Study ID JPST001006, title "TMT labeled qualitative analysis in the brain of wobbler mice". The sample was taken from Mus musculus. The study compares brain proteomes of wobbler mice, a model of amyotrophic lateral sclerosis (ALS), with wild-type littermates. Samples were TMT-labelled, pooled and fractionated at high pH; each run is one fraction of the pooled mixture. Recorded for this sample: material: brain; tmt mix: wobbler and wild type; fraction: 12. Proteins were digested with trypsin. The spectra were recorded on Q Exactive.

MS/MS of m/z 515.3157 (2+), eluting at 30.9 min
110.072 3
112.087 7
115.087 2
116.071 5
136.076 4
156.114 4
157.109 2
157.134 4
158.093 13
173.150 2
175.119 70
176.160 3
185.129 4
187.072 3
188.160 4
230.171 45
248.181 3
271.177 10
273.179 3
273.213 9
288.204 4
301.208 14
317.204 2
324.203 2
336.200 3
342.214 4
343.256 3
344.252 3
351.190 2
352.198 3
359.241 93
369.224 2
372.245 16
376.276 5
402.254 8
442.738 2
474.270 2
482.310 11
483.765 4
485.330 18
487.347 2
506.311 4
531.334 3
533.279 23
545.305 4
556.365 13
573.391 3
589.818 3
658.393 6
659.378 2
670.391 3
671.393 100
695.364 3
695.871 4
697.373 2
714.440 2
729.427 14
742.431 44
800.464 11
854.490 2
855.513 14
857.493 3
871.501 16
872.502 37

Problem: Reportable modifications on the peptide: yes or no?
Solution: Yes, it has a TMT 6/10/11-plex tag on the N-terminus.

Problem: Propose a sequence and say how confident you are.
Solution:
- (tmt)-AALADALR 0.99

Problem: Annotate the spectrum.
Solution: 112.09 [imm R-17], 157.11 [y1-18], 157.13 [internal AL-28], 158.09 [y1-17], 175.12 [y1], 185.13 [internal AL], 187.07 [internal AD], 230.17 [tag ion], 271.18 [y2-17], 273.21 [a1], 288.20 [y2], 301.21 [b1], 342.21 [y3-17], 344.25 [a2], 359.24 [y3], 372.25 [b2], 474.27 [y4], 485.33 [b3], 506.31 [parent-18^2], 545.31 [y5], 556.37 [b4], 658.39 [y6], 671.39 [b5], 714.44 [a6], 729.43 [y7], 742.43 [b6], 855.51 [b7]

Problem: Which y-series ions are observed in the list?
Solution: y1, y2, y3, y4, y5, y6 and y7.

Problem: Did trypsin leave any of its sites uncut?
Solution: Missed cleavages: none.